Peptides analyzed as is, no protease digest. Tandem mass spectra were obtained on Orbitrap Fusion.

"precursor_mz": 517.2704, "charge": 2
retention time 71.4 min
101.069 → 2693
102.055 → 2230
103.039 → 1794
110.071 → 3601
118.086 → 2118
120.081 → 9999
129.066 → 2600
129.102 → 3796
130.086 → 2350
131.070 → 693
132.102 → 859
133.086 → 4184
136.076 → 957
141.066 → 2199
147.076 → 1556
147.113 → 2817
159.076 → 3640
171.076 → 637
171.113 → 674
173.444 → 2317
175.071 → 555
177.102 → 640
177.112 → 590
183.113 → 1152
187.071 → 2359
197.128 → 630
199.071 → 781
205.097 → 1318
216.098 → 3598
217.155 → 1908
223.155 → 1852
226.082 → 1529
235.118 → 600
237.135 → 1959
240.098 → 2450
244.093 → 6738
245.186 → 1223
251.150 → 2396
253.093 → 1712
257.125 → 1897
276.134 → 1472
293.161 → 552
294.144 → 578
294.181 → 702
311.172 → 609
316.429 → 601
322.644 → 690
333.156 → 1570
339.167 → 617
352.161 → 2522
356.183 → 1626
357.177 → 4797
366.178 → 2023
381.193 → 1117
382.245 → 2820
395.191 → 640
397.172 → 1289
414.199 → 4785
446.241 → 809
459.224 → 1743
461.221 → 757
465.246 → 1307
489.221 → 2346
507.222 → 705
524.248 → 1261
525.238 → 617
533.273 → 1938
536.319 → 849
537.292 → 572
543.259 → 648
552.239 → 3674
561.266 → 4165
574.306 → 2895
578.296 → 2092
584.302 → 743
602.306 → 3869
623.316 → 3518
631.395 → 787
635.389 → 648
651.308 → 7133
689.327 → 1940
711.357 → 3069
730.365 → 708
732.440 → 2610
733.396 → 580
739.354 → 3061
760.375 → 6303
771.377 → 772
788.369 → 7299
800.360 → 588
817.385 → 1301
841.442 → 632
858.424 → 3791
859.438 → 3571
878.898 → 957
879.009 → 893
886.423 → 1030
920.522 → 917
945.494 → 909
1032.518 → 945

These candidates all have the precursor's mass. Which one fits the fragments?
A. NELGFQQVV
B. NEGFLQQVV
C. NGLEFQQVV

NELGFQQVV, listed as A. Matching the b and y ions to the spectrum gives 8 for A, 6 for B and 6 for C.

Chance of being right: 99%
Interpreted peaks: 118.09 is y1; 217.16 is y2; 244.09 is b2; 357.18 is b3; 414.20 is b4; 561.27 is b5; 689.33 is b6; 817.39 is b7; 226.08 is b2-H2O; 339.17 is b3-H2O; 397.17 is b4-NH3; 543.26 is b5-H2O; 800.36 is b7-NH3; 216.10 is a2; 533.27 is a5; 333.16 is int(GFQ); 446.24 is int(LGFQ); 102.06 is E immonium; 120.08 is F immonium
Probably mixed in: GEIDHVHIL, charge 2, m/z 516.78; its peaks: 132.10 is y1; 187.07 is b2; 245.19 is y2; 382.25 is y3; 552.24 is b5; 651.31 is b6; 733.40 is y6; 788.37 is b7